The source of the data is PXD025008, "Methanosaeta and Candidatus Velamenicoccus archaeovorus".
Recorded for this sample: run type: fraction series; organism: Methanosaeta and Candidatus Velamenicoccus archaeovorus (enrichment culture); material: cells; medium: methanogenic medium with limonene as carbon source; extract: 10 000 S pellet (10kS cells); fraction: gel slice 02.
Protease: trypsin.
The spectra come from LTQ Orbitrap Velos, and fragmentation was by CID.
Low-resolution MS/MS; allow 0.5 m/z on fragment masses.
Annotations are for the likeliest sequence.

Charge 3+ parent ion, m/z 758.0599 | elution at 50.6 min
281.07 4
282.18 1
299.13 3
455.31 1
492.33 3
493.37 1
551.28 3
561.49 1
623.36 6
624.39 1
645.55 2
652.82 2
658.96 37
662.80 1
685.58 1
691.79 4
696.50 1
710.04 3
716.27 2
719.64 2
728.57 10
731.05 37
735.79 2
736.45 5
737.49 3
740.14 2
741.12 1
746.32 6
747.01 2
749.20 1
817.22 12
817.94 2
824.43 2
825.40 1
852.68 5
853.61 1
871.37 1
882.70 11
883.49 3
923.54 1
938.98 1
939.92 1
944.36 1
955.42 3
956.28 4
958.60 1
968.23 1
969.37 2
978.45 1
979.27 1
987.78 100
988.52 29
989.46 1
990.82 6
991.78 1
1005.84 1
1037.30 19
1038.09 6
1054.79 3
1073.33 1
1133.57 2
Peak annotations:
- 551.28: y4
- 1133.57: y10
- 645.55: y11++ +R
- 710.04: y12++ +E
- 817.22: y14++ +IT
- 882.70: y15++ +M
- 987.78: y17++ +PL
- 658.96: y17+++
- 1037.30: y18++ +V
- 691.79: y18+++
- 299.13: b3 +QAV
- 281.07: b3-H2O
- 623.36: b6-NH3
- 736.45: b7-NH3
- 852.68: b16-H2O++
- 624.39: b6-NH3 13C
Best candidate: QAVPLMITERPLVGTDM[+15.9949]EQK [near certain, 99%]
PTMs: oxidation on M17; Elemental formula: C97H166N26O32S2; Calculated mass: 2271.1603 Da; Precursor error: -1.1 ppm; Share of listed intensity explained: 57%; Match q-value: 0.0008; Neutral mass: 2271.158 Da; Order not fixed by the main ion series: Q1-A2, P4-L5, I7-T8, P11-D16, M17-K20